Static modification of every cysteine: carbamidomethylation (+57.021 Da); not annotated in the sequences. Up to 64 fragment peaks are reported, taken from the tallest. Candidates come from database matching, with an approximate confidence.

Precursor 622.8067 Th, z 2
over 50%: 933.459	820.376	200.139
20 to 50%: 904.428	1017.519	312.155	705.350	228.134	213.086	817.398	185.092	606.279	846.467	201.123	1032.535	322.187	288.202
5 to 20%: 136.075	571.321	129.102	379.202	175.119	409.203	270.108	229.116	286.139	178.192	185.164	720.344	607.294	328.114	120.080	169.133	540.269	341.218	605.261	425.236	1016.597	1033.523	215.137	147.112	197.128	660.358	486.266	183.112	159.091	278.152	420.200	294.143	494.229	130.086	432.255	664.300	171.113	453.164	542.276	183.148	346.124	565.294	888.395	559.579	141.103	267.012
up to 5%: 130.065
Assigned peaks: y1 +R (175.119), y3 +NM (420.200), y4 +W (606.279), y5 +V (705.350), y6 +D (820.376), y7 +L (933.459), y8 +V (1032.535), y9++ +P (565.294), b2 +DP (213.086), b3 +V (312.155), b4 +L (425.236), b5 +D (540.269), b3-H2O (294.143), a2 (185.092), immonium W (159.091)
Likeliest peptide: DPVLDVWNMR, almost certain, 99%
PTMs: none
Elemental formula: C55H85N15O16S
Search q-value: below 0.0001
Protein's organism: Homo sapiens
Precursor neutral mass: 1243.599 Da

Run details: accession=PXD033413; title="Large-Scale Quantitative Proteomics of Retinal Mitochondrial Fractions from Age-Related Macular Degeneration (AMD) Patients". The sample was sourced from Homo sapiens. Proteolysis was carried out with trypsin. Acquisition was done on Orbitrap Fusion Lumos.